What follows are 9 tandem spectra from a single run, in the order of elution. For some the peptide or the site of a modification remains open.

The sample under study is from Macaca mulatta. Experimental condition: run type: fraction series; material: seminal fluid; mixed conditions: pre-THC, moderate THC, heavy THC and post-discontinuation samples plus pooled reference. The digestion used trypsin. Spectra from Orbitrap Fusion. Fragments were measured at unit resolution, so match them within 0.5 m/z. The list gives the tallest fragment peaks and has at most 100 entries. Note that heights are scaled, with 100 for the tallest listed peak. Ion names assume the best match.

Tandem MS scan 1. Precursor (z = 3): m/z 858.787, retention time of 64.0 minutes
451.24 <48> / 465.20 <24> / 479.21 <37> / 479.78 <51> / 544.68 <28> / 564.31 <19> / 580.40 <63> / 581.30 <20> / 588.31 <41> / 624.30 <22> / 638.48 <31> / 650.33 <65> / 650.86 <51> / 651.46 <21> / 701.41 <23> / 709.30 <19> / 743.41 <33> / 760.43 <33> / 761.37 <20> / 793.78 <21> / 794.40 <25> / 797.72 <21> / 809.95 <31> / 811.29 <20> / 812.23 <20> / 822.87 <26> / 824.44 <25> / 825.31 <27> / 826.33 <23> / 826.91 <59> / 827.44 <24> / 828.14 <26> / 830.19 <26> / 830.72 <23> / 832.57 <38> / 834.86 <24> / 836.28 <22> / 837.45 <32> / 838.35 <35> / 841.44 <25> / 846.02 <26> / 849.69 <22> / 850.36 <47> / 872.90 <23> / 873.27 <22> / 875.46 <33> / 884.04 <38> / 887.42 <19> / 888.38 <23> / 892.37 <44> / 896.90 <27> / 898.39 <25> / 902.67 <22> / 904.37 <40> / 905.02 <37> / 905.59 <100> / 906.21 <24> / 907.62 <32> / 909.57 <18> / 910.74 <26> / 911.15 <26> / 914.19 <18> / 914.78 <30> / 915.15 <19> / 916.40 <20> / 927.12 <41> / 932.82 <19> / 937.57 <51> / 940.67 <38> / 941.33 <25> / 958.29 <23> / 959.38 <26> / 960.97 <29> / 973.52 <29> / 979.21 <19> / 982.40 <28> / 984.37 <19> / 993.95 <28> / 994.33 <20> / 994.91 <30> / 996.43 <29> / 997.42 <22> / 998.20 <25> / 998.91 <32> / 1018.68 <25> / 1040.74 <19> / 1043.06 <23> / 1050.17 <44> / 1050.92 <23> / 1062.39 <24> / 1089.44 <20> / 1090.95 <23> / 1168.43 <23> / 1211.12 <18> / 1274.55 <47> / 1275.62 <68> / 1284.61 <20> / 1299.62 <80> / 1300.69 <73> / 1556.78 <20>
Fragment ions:
m/z 451.24: y1
m/z 479.21: b8 2+
m/z 544.68: b9 2+
m/z 588.31: y2
m/z 650.33: y9 2+
m/z 701.41: y3
m/z 743.41: y10 2+
m/z 822.87: b14 2+
m/z 1274.55: b10
m/z 1299.62: y9
m/z 1300.69: y9 isotope
Candidates:
- [TMTpro]-AGHTSGAAMWPGTDVEIHK[TMTpro] isolated at M+1, moderate

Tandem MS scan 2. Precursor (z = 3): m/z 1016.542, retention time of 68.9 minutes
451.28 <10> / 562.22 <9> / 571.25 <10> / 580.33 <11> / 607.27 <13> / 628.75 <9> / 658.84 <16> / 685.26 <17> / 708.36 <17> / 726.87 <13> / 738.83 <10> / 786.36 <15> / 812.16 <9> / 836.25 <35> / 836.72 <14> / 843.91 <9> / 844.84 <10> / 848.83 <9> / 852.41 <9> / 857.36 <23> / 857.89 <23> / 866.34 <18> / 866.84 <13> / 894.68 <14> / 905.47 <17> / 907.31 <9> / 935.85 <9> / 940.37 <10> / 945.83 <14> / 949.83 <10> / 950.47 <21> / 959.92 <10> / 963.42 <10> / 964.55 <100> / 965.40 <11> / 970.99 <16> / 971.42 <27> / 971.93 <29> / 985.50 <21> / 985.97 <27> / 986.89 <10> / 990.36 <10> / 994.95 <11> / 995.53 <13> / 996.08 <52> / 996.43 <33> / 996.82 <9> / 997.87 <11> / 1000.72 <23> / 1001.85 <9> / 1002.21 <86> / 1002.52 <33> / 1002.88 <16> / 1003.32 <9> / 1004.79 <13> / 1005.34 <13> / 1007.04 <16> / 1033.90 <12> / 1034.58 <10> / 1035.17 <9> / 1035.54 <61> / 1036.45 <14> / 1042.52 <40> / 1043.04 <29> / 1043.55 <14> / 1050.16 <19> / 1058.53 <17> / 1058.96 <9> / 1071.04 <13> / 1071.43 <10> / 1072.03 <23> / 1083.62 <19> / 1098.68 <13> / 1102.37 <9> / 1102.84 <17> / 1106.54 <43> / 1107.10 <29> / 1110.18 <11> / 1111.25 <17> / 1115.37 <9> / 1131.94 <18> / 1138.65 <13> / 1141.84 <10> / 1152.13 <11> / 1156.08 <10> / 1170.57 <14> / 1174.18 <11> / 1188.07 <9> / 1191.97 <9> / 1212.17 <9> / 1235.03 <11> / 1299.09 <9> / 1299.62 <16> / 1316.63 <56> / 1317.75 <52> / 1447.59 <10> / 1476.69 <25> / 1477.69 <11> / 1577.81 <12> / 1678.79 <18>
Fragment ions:
m/z 451.28: y1
m/z 571.25: b8 2+
m/z 580.33: y2
m/z 628.75: b9 2+
m/z 708.36: y3
m/z 738.83: y11 2+
m/z 786.36: b12 2+
m/z 836.25: y4
m/z 905.47: b6
m/z 964.55: y6
m/z 965.40: y6 isotope
m/z 971.93: b15 2+
m/z 1007.04: b16 2+
m/z 1035.54: y7
m/z 1036.45: y7 isotope
m/z 1042.52: b7 or b17 2+
m/z 1071.04: b18 2+
m/z 1072.03: y17 2+
m/z 1106.54: y8
m/z 1170.57: b20 2+
m/z 1299.09: b22 2+
m/z 1316.63: y10
m/z 1317.75: y10 isotope
m/z 1476.69: y11
m/z 1477.69: y11 isotope
m/z 1577.81: y12
m/z 1678.79: y13
Candidates:
- [TMTpro]-TR[Deamidated]VAGDHVDLTTC[Carbamidomethyl]PLAAGAQQEK[TMTpro], high
Calculated mass: 3046.6003 Da | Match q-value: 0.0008 | Order not shown by the fragments: T1-D6, H7-V8, P14-L15

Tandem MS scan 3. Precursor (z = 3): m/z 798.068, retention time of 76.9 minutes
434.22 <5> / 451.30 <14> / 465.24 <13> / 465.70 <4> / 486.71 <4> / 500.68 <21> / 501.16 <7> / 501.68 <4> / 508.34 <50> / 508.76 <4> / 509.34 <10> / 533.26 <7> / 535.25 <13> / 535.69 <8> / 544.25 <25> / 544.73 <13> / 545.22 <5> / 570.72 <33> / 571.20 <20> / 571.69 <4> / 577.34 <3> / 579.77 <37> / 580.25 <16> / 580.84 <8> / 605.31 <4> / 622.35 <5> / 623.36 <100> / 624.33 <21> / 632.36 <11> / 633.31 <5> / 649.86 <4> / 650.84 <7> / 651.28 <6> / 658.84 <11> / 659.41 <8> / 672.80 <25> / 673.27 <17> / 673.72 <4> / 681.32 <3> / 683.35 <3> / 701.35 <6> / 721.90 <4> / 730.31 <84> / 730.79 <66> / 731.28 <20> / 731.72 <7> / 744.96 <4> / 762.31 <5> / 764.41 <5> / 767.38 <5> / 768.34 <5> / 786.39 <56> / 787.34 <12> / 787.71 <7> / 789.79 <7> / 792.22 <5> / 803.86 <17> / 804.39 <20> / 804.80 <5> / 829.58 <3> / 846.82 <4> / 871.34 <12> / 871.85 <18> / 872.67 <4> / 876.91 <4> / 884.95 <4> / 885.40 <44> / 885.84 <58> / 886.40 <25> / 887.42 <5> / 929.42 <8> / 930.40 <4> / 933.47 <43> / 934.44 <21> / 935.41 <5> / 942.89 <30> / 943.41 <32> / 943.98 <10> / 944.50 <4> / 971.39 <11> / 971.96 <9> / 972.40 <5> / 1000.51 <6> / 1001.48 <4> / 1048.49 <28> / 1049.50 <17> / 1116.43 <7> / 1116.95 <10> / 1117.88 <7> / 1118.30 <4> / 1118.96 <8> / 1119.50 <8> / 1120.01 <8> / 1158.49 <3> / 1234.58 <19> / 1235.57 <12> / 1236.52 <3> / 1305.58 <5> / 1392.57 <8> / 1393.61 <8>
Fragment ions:
m/z 451.30: y1
m/z 465.24: b5 2+
m/z 500.68: b6 2+
m/z 508.34: y2
m/z 533.26: b2
m/z 535.25: b7-H2O 2+
m/z 544.25: b7 2+
m/z 570.72: b8-H2O 2+
m/z 579.77: b8 2+
m/z 605.31: y3-H2O
m/z 623.36: y3
m/z 624.33: y3 isotope
m/z 632.36: b3
m/z 633.31: b3 isotope
m/z 672.80: b9 2+
m/z 730.31: b10 2+
m/z 786.39: y4
m/z 787.34: y4 isotope
m/z 803.86: b11 2+
m/z 871.85: y12-H2O 2+
m/z 885.84: b12 2+
m/z 929.42: b5
m/z 933.47: y5
m/z 934.44: y5 isotope
m/z 943.41: b13 2+
m/z 971.39: b14 2+
m/z 1000.51: b6
m/z 1001.48: b6 isotope
m/z 1048.49: y6
m/z 1049.50: y6 isotope
m/z 1158.49: b8
m/z 1234.58: y7
m/z 1235.57: y7 isotope
m/z 1305.58: y8
m/z 1392.57: y9
m/z 1393.61: y9 isotope
Candidates:
- [TMTpro]-EVVC[Carbamidomethyl]HASAWDFYN[Deamidated]GK[TMTpro], very high
Calculated mass: 2391.1815 Da | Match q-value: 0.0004 | Order not shown by the fragments: E1-V2, C4-H5

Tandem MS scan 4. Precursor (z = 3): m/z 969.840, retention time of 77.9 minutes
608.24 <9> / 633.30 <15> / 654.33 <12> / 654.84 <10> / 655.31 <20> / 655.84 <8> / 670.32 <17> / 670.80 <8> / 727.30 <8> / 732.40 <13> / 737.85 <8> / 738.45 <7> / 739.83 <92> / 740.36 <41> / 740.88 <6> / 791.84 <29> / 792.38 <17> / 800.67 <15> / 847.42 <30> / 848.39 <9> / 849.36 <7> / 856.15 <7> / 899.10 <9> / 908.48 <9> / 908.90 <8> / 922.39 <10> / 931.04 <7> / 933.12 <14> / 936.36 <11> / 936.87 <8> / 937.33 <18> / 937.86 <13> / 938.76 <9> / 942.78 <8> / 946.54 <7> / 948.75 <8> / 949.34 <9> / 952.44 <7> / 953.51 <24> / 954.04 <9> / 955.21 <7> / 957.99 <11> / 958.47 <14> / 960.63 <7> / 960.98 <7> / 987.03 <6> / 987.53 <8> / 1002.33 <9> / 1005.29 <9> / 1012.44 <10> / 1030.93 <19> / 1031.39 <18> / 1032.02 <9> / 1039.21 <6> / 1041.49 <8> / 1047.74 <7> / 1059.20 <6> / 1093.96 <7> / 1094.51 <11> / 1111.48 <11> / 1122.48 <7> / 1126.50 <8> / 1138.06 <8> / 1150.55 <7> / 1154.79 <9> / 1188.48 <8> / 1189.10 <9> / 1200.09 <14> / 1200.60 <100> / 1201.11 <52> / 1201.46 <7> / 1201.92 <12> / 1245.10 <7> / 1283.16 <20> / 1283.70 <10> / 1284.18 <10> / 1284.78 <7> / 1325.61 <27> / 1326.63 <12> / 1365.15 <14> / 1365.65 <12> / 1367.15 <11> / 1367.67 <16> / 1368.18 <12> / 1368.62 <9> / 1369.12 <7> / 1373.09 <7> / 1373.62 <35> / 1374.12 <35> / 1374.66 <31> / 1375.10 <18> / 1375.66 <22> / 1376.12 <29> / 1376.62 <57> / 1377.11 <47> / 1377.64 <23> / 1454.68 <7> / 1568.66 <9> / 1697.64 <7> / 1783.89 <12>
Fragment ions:
m/z 608.24: y5
m/z 633.30: b3
m/z 670.32: y9 2+
m/z 727.30: y10 2+
m/z 732.40: b4
m/z 791.84: y11 2+
m/z 847.42: b5
m/z 848.39: b5 isotope
m/z 899.10: y13 2+
m/z 1030.93: y15 2+
m/z 1093.96: b14 2+
m/z 1111.48: b7
m/z 1138.06: y17 2+
m/z 1150.55: b15 2+
m/z 1188.48: y18 2+
m/z 1201.11: b16 2+
m/z 1245.10: y19 2+
m/z 1325.61: b9
m/z 1326.63: b9 isotope
m/z 1367.67: b19 2+
m/z 1454.68: b10
m/z 1568.66: b11
m/z 1697.64: y12
Candidates:
- [TMTpro]-NLTVDTYVN[Deamidated]ENGEK[TMTpro]ITNMSR, low
- [TMTpro]-NLTVDTYVNEN[Deamidated]GEK[TMTpro]ITNMSR, low
These differ only in where the modification sits.

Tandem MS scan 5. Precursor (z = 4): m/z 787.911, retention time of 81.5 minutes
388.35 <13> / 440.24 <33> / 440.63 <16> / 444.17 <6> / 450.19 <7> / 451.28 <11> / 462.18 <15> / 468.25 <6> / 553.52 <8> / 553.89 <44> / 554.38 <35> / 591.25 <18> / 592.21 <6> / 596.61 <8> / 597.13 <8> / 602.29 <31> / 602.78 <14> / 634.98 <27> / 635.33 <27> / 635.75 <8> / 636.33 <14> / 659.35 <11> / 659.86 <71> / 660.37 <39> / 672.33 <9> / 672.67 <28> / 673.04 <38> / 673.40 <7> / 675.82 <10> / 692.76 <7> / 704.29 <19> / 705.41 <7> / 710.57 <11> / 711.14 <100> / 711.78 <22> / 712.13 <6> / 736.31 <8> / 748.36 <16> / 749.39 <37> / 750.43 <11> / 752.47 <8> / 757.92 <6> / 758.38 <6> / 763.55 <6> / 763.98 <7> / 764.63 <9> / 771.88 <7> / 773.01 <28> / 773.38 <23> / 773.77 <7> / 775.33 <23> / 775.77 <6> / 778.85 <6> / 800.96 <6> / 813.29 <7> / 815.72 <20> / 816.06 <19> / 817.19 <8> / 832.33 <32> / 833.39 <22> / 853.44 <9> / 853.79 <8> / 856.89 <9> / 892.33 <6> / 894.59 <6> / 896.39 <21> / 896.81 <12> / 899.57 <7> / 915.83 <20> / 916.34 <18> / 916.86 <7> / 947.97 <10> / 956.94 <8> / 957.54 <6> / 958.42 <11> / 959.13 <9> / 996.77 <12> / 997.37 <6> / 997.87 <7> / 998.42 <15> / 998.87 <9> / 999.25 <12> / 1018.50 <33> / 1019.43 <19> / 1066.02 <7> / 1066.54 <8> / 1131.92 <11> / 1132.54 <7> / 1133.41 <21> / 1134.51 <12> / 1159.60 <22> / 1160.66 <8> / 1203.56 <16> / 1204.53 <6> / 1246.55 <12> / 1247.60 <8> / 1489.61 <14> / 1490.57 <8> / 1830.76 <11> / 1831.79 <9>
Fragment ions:
m/z 388.35: y7 2+
m/z 440.24: a1
m/z 444.17: y4-H2O
m/z 462.18: y4
m/z 468.25: b1
m/z 591.25: y5
m/z 592.21: y5 isotope
m/z 634.98: b11 3+
m/z 659.86: b6 2+
m/z 673.04: b12 3+
m/z 704.29: y6
m/z 705.41: y6 isotope
m/z 711.14: b13 3+
m/z 736.31: y13-H2O 2+
m/z 749.39: b4
m/z 750.43: b4 isotope
m/z 758.38: y7-NH3
m/z 773.01: b8 2+ or b14 3+
m/z 775.33: y7
m/z 815.72: b16 3+
m/z 832.33: y8
m/z 833.39: y8 isotope
m/z 853.44: b17 3+
m/z 915.83: y16 2+
m/z 1018.50: y9
m/z 1019.43: y9 isotope
m/z 1066.54: b13 2+
m/z 1131.92: y17 2+
m/z 1133.41: y10
m/z 1134.51: y10 isotope
m/z 1159.60: b14 2+
m/z 1246.55: y11
m/z 1247.60: y11 isotope
m/z 1489.61: y13
m/z 1490.57: y13 isotope
m/z 1830.76: y16
m/z 1831.79: y16 isotope
Candidates:
- [TMTpro]-YPALHK[TMTpro]PEN[Deamidated]QDIDWGALEGETR, moderate
- [TMTpro]-YPALHK[TMTpro]PENQ[Deamidated]DIDWGALEGETR, very low
These differ only in where the modification sits.

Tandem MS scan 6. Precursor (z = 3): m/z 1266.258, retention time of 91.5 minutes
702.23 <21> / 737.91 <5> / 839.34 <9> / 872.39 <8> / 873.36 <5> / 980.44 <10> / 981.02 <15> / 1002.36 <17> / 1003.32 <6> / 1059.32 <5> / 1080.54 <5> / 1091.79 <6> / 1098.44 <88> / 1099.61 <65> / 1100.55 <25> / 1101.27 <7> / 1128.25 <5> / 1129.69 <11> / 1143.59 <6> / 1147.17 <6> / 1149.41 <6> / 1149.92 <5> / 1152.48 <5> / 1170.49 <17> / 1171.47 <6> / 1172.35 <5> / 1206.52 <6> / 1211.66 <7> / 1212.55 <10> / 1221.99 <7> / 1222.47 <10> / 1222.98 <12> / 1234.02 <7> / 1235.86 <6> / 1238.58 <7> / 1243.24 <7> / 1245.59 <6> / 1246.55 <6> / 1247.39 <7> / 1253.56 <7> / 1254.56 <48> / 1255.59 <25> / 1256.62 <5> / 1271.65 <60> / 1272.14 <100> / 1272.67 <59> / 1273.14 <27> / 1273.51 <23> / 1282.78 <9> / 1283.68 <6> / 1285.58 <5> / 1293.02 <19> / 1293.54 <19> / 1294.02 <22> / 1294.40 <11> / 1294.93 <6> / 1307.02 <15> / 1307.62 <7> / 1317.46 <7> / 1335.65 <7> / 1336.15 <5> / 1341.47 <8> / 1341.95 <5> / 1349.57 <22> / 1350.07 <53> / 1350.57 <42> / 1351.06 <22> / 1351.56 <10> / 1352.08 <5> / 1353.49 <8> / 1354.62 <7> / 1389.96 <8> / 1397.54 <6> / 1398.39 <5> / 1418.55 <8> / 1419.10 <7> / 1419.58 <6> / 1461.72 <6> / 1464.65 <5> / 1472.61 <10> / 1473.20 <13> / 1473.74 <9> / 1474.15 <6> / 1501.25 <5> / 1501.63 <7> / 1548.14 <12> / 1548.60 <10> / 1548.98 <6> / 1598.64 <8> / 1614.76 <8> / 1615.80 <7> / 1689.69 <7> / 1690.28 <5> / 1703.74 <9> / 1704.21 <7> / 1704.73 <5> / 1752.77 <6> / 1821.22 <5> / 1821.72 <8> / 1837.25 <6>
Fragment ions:
m/z 702.23: y6
m/z 839.34: b4
m/z 872.39: y8
m/z 873.36: y8 isotope
m/z 1002.36: b5
m/z 1003.32: b5 isotope
m/z 1080.54: y10-H2O
m/z 1098.44: y10
m/z 1099.61: y10 isotope
m/z 1152.48: b7-H2O
m/z 1170.49: b7
m/z 1171.47: b7 isotope
m/z 1211.66: y11
m/z 1222.98: b18 2+
m/z 1294.02: b20 2+
m/z 1335.65: y13-H2O
m/z 1349.57: y25 2+
m/z 1350.57: b21 2+
m/z 1353.49: y13
m/z 1354.62: y13 isotope
m/z 1548.14: b25 2+
m/z 1598.64: b11
m/z 1703.74: b28 2+
m/z 1752.77: y16
Candidates:
- [TMTpro]-DC[Carbamidomethyl]VC[Carbamidomethyl]YPAPMTVSC[Carbamidomethyl]QAHN[Deamidated]FAAIPEGIPVDSER, low
- [TMTpro]-DC[Carbamidomethyl]VC[Carbamidomethyl]YPAPMTVSC[Carbamidomethyl]Q[Deamidated]AHNFAAIPEGIPVDSER, very low
These differ only in where the modification sits.

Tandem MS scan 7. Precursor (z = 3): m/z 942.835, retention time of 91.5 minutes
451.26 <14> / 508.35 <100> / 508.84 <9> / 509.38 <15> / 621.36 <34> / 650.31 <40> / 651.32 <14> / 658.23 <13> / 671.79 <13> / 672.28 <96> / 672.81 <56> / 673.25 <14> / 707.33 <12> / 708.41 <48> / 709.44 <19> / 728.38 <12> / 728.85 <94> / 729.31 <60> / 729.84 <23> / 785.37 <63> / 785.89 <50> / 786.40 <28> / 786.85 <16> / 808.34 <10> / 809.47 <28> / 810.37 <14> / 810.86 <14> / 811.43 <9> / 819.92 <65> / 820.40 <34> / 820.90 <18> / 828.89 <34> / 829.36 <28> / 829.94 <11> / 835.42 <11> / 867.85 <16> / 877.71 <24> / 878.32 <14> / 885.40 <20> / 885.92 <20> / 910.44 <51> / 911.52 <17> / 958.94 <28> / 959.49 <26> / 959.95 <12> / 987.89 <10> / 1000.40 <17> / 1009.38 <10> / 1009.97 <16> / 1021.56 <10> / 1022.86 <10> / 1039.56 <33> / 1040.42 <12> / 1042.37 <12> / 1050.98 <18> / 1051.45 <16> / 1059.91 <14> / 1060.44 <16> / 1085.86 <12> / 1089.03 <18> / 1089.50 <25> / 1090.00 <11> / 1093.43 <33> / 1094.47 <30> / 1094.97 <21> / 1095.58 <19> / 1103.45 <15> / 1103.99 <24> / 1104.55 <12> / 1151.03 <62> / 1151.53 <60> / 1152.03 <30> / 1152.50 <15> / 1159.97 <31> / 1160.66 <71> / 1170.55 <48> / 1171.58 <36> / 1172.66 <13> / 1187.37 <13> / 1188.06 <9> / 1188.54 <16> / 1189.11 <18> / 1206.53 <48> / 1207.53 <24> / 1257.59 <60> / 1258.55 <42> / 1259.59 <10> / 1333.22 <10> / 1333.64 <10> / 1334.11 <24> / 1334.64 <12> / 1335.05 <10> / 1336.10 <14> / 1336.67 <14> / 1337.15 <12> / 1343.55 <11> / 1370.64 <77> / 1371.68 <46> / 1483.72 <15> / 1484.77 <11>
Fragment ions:
m/z 451.26: y1
m/z 508.35: y2
m/z 621.36: y3
m/z 650.31: b3
m/z 651.32: b3 isotope
m/z 672.28: b9 2+
m/z 707.33: b4
m/z 708.41: y4
m/z 709.44: y4 isotope
m/z 728.85: b10 2+
m/z 785.37: b11 2+
m/z 809.47: y5
m/z 810.37: y5 isotope
m/z 810.86: y12 2+
m/z 828.89: b12 2+
m/z 835.42: b5
m/z 910.44: y6
m/z 911.52: y6 isotope
m/z 958.94: b14 2+
m/z 1009.97: b15 2+
m/z 1021.56: y7-H2O
m/z 1039.56: y7
m/z 1040.42: y7 isotope
m/z 1059.91: b16 2+
m/z 1089.50: y17 2+
m/z 1093.43: b7
m/z 1103.99: b17 2+
m/z 1151.03: b18-H2O 2+
m/z 1159.97: b18 2+
m/z 1170.55: y8
m/z 1171.58: y8 isotope
m/z 1188.54: b19 2+ or b8-H2O
m/z 1206.53: b8
m/z 1207.53: b8 isotope
m/z 1257.59: y9
m/z 1258.55: y9 isotope
m/z 1343.55: b9
m/z 1370.64: y10
m/z 1371.68: y10 isotope
m/z 1483.72: y11
m/z 1484.77: y11 isotope
Candidates:
- [TMTpro]-MVN[Deamidated]GQEELHIISMETTSIGK[TMTpro], high
Calculated mass: 2825.4800 Da | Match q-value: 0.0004 | Order not shown by the fragments: M1-N3

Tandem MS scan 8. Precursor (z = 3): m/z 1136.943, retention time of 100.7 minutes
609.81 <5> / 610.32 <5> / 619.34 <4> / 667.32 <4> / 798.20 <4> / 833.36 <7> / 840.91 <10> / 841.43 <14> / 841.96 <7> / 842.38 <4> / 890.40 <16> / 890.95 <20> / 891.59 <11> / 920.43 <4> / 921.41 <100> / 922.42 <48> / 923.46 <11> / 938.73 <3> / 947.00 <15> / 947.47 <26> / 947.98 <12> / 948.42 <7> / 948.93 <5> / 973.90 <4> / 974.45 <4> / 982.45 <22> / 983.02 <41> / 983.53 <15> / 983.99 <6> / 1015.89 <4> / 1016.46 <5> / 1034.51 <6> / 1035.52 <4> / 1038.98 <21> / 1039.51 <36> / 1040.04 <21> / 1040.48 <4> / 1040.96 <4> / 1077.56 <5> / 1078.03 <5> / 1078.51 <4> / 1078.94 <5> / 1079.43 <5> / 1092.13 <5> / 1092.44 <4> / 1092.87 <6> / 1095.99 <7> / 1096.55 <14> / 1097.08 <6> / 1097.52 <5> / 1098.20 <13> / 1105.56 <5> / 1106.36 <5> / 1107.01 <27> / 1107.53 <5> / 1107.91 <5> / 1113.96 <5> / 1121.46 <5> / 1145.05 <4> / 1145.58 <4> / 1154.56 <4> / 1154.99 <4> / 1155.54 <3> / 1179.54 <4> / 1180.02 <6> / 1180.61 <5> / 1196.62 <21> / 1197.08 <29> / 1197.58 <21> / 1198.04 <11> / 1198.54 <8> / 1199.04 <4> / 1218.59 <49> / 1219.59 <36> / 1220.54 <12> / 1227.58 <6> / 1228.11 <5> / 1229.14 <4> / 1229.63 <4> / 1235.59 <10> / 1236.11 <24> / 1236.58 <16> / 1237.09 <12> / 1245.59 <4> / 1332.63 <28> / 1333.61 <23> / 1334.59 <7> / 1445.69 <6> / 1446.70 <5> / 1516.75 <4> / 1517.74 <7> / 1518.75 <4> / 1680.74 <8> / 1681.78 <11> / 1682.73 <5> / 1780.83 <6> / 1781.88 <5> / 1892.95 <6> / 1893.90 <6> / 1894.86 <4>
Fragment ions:
m/z 619.34: b3
m/z 833.36: b5
m/z 841.43: b13 2+
m/z 890.95: b14 2+
m/z 921.41: y5
m/z 922.42: y5 isotope
m/z 947.00: b15 2+
m/z 947.47: b6
m/z 983.02: b16 2+
m/z 1016.46: y6-H2O
m/z 1034.51: y6
m/z 1035.52: y6 isotope
m/z 1039.51: b17 2+
m/z 1096.55: b18 2+
m/z 1121.46: y7
m/z 1218.59: y8
m/z 1219.59: y8 isotope
m/z 1235.59: b21-H2O 2+
m/z 1332.63: y9
m/z 1333.61: y9 isotope
m/z 1445.69: y10
m/z 1446.70: y10 isotope
m/z 1516.75: y11
m/z 1680.74: b13
m/z 1892.95: b15
m/z 1893.90: b15 isotope
Candidates:
- [TMTpro]-SQVTLNNNGYDGIVIAINPSIPEDEK[TMTpro], high
Calculated mass: 3407.8070 Da | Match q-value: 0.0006 | Order not shown by the fragments: S1-V3, T4-L5, N7-I13, P22-K26

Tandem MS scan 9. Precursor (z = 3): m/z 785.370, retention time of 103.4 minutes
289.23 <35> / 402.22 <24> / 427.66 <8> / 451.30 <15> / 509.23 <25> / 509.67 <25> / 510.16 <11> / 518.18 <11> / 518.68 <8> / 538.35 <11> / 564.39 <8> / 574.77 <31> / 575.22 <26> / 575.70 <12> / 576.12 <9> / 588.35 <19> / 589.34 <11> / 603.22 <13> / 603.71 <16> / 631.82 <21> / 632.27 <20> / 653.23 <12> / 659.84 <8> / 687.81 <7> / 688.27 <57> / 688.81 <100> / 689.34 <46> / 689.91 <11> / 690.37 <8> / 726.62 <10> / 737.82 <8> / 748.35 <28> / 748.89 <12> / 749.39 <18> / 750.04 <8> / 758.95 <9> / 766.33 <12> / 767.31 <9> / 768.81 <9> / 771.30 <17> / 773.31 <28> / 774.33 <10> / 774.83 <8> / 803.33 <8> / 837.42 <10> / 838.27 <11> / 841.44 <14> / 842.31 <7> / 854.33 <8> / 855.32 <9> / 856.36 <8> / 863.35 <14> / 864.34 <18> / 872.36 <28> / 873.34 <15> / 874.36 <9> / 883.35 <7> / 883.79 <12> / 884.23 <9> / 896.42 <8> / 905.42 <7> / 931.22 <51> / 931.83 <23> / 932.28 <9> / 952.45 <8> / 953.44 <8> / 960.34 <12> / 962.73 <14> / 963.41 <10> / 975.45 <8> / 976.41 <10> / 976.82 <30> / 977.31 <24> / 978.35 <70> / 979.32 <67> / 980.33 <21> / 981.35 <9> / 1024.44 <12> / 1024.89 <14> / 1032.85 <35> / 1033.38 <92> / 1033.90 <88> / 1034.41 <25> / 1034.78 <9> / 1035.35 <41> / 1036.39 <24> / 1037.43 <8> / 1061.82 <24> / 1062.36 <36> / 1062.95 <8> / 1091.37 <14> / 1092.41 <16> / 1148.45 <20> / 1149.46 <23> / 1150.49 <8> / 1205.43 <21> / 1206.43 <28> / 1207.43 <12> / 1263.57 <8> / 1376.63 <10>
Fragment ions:
m/z 289.23: y3
m/z 402.22: y4
m/z 574.77: b7 2+
m/z 588.35: y5
m/z 603.71: y10 2+
m/z 631.82: b8 2+
m/z 659.84: y11 2+
m/z 688.81: b9 2+
m/z 748.35: y6
m/z 771.30: b4
m/z 803.33: b11 2+
m/z 854.33: b5-H2O
m/z 863.35: y7
m/z 872.36: b5
m/z 883.35: b12 2+
m/z 976.82: b13 2+
m/z 978.35: y8
m/z 1033.38: b14 2+
m/z 1035.35: b6
m/z 1036.39: b6 isotope
m/z 1091.37: y9
m/z 1148.45: b7
m/z 1205.43: y10
Candidates:
- [TMTpro]-DMGYTYLNIDDC[Carbamidomethyl]WIGGR isolated at M+1, very high
Calculated mass: 2352.0839 Da | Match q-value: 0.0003 | Order not shown by the fragments: D1-Y4, G15-R17